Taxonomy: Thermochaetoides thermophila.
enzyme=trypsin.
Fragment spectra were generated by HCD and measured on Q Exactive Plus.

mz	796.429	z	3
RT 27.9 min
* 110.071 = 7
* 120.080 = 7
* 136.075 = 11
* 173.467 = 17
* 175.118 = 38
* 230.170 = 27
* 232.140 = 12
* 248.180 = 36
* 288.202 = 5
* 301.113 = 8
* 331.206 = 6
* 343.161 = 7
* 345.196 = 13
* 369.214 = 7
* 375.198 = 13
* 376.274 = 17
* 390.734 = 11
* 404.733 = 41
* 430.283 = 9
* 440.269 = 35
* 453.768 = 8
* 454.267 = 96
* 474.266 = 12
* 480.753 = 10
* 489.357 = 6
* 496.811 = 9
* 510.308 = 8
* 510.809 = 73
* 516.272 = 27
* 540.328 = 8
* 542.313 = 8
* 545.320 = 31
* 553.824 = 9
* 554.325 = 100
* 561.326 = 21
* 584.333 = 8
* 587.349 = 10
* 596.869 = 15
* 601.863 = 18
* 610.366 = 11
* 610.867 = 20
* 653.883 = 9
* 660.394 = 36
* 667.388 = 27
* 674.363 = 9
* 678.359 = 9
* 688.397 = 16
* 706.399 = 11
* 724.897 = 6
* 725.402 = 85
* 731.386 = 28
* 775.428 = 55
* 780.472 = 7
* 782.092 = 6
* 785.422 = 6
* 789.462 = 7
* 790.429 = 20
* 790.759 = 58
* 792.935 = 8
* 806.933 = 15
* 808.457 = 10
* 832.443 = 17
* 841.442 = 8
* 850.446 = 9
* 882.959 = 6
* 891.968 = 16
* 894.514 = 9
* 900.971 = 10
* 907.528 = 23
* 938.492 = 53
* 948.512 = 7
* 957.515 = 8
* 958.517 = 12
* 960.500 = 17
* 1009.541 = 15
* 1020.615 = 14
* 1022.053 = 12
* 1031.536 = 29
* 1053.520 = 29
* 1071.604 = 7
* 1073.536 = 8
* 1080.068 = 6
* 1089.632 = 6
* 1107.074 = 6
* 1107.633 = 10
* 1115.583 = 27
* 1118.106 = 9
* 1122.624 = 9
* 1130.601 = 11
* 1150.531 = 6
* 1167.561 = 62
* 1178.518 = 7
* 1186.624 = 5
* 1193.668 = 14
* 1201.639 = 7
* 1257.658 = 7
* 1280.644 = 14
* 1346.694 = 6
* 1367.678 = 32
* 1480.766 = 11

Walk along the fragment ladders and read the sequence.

A precursor at m/z 796.429 with charge 3+ means a neutral mass of 2386.265 Da.

y-ion ladder, read starting at the C-terminus, from H2O plus a proton (19.018):
y1 175.118: +156.100 = R
y2 232.140: +57.022 = G
y3 331.206: +99.066 = V
y 674.363: +343.157 = an unassigned stretch
y 731.386: +57.023 = G
y 958.517: +227.131 = maybe A + R, or L/I + N, or Q + V; order not shown
y 1073.536: +115.019 = D
y 1186.624: +113.088 = L/I
y 1257.658: +71.034 = A
What remains between the final y ion and the whole peptide (MH+)? 1129.61 = an unassigned stretch

b series, read from the N-terminus, beginning at a proton (1.007):
b2 430.283: +429.276 = maybe L/I + S, or T + V, after taking off the terminal +229.16; order not shown
b3 561.326: +131.043 = M
b4 660.394: +99.068 = V
b5 775.428: +115.034 = perhaps D
b6 832.443: +57.015 = G
b7 960.500: +128.057 = Q
b8 1031.536: +71.036 = A
b9 1130.601: +99.065 = V
b10 1201.639: +71.038 = A

Partial sequence: {429.276}MV{115.034}GQAVALD{227.131}G{343.157}VGR. L is written for L/I.

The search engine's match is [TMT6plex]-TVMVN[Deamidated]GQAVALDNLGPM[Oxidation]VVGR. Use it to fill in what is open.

429.276 = [TMT6plex]-TV (calculated 429.279)
115.034 = N[Deamidated] (calculated 115.027)
227.131 = NL (calculated 227.127)
343.157 = PM[Oxidation]V (calculated 343.157)
Calculated mass 2386.255 Da; observed 2386.265 Da.

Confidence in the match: strong, 90%
Ions assigned: 175.118 [y1] | 230.170 [cleaved tag] | 232.140 [y2] | 301.113 [N[Deamidated]GQ internal] | 331.206 [y3] | 343.161 [LDN internal] | 430.283 [b2] | 561.326 [b3] | 610.366 [y6-CH4SO] | 660.394 [b4] | 667.388 [y7-CH4SO] | 674.363 [y6] | 731.386 [y7] | 775.428 [b5] | 780.472 [y8-CH4SO] | 806.933 [y16(2+)] | 832.443 [b6] | 894.514 [y9-CH4SO] | 958.517 [y9] | 960.500 [b7] | 1009.541 [y10-CH4SO] | 1031.536 [b8] | 1073.536 [y10] | 1122.624 [y11-CH4SO] | 1130.601 [b9] | 1186.624 [y11] | 1193.668 [y12-CH4SO] | 1201.639 [b10] | 1257.658 [y12]